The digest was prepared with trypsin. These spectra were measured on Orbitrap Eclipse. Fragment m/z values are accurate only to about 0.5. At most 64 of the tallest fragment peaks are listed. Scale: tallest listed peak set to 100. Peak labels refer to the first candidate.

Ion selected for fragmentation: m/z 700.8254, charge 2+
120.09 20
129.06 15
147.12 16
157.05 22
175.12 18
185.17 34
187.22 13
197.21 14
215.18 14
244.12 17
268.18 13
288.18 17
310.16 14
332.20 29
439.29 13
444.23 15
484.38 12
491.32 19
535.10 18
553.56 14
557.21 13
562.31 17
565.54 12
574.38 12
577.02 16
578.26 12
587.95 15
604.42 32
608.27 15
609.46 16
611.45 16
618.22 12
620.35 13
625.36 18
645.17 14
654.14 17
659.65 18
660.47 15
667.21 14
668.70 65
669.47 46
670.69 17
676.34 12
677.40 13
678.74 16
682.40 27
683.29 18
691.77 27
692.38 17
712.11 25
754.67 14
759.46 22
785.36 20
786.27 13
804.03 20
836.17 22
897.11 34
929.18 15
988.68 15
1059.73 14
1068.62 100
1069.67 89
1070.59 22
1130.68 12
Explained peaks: y1 +K at 147.12; y2 +Y at 310.16; y3 +E at 439.29; y5 +SV at 625.36; y6 +C(+57.02) at 785.36; y8 +PW at 1068.62; b2 +AL at 185.17; b3 +M(+15.99) at 332.20; y1-H2O at 129.06; y9++ or y5-NH3 at 608.27; y6 13C at 786.27
Best match: ALM(+15.99)PWC(+57.02)SVEYK via the M+1 peak
Match probability: 0.90
Explained intensity: 21%